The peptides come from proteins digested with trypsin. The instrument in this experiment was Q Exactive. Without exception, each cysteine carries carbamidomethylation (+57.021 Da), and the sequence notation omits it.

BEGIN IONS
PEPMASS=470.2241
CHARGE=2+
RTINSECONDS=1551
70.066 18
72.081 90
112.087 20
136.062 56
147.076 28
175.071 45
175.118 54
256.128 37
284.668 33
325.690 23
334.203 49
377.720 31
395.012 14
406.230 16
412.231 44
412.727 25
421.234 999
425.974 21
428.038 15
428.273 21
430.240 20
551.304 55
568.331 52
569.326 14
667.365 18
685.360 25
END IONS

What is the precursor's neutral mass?
Using (m/z − 1.00728) × 2, the mass is 938.434 Da.

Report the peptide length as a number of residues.
Length: 8 residues.

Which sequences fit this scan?
1) SSVAS[+79.9663]PRR (99%)

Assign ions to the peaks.
immonium P = 70.07, immonium V = 72.08, immonium R-NH3 = 112.09, a2 = 147.08, b2 = 175.07, y1 = 175.12, b3-H2O = 256.13, y5-H3PO4 2+ = 284.67, y6-H3PO4 2+ = 334.20, y7-H3PO4 2+ = 377.72, precursor-H3PO4 2+ = 421.23, y3 = 428.27, y5-H3PO4 = 568.33, b7-H3PO4 = 667.37